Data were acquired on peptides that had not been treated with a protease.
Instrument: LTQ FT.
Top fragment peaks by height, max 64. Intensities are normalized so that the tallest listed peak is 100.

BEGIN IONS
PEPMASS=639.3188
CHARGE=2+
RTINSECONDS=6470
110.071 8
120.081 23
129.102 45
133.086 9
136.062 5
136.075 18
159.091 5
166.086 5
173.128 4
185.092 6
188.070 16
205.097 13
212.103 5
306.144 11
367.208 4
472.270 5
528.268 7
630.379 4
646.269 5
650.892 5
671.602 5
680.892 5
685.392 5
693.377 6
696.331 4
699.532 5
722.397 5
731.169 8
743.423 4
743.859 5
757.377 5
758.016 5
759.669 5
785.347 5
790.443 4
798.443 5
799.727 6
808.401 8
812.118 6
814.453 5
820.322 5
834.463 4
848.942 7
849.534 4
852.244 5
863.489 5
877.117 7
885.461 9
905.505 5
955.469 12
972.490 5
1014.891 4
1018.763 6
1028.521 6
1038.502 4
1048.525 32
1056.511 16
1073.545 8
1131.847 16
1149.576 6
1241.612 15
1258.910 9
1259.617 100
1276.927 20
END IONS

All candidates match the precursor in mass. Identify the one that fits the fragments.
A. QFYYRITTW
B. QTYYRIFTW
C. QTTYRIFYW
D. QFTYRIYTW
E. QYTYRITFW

Answer: B
Matched b and y ions per candidate: 5 for A, 8 for B, 4 for C, 5 for D and 5 for E.

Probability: 99%
Fragment ions:
120.081 → imm. F
136.075 → imm. Y
159.091 → imm. W
205.097 → y(1)
212.103 → b(2)-H2O
306.144 → y(2)
528.268 → b(8)-H2O++
722.397 → y(5)
808.401 → b(6)-NH3
885.461 → y(6)
955.469 → b(7)-NH3
972.490 → b(7)
1048.525 → y(7)
1056.511 → b(8)-NH3
1073.545 → b(8)
1149.576 → y(8)